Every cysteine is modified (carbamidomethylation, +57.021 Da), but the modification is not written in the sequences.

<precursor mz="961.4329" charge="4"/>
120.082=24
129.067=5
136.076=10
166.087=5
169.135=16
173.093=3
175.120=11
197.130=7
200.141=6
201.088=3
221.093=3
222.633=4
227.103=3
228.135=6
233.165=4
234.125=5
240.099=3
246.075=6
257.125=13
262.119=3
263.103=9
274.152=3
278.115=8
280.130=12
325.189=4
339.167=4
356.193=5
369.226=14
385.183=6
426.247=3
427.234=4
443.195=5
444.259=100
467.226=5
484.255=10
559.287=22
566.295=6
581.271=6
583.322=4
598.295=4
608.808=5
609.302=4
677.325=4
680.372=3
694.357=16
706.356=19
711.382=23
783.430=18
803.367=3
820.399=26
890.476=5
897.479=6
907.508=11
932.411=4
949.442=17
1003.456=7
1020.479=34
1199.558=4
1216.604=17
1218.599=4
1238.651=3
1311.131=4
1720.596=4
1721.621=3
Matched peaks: no assignments
Proposed sequence: no reliable match
Neutral mass: 3841.702 Da

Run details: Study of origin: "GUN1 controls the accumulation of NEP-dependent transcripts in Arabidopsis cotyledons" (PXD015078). Material from Arabidopsis thaliana was analysed. Sample conditions: strain: Col-0; genotype: wild type; material: seedlings (cotyledons); treatment: none (no lincomycin); time: 6 days after sowing; extract: soluble protein fraction. Digestion protease: trypsin. Instrument for these spectra: Q Exactive.